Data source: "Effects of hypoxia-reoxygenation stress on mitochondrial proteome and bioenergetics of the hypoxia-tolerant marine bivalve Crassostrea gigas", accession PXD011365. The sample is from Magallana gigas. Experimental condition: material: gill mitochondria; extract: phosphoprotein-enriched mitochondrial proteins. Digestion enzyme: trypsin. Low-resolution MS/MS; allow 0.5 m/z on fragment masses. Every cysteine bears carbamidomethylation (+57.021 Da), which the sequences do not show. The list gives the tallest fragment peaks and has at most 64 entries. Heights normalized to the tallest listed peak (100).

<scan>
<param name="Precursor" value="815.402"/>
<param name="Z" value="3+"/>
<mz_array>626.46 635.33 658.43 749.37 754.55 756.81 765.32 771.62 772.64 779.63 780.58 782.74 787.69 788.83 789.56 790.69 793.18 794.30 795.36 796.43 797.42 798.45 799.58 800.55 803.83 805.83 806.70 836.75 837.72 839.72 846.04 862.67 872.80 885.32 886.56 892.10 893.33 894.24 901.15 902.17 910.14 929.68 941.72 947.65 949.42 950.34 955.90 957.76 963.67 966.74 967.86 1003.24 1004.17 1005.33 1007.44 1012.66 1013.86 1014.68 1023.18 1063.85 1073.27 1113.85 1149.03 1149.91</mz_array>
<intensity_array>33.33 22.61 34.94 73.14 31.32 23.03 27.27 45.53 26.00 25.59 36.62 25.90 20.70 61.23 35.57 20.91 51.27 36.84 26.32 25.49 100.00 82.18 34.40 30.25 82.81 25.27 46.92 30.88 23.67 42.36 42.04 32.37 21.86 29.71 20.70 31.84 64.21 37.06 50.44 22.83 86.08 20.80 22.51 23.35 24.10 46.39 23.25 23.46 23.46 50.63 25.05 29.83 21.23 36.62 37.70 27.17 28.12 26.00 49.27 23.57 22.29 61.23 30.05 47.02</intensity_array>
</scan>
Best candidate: NGEVLLGAMNFFTSTINTLCNK
Probability: 90%
Alternative assignments: -
Modifications: only the fixed ones
Bonds covered: 12 of 21
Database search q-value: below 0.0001
Peaks accounted for: b6 = 626.46, y5 = 635.33, y6 = 749.37, b8 = 754.55, y13^2 = 780.58, y14^2 = 846.04, y7 = 862.67, b9 = 885.32, y16^2 = 910.14, b18^2 = 955.90, y8 = 963.67, y17^2 = 966.74, b19^2 = 1012.66, y18^2 = 1023.18, b21^2 = 1149.91